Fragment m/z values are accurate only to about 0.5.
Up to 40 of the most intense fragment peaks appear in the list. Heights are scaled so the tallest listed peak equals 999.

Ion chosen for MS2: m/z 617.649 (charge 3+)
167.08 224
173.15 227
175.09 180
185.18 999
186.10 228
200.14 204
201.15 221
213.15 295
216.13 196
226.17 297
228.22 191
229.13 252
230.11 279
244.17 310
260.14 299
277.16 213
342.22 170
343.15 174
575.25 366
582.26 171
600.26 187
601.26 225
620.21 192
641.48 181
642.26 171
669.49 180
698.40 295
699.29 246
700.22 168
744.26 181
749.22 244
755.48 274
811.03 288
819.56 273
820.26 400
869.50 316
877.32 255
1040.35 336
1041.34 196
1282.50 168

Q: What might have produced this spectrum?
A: IVENLNQYKEEC(cam)AIK, confident, 99%

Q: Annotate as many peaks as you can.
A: 185.18 a2 | 213.15 b2 | 260.14 y2 | 342.22 b3 or b6 2+ | 620.21 y5 | 698.40 y11 2+ | 749.22 y6 | 755.48 y12 2+ | 820.26 y13 2+ | 869.50 y14 2+ | 877.32 y7 | 1040.35 y8 | 1041.34 y8 13C | 1282.50 y10

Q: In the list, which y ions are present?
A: y2, y5, y6, y7, y8, y10, y11, y12, y13 and y14.

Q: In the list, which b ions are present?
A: b2.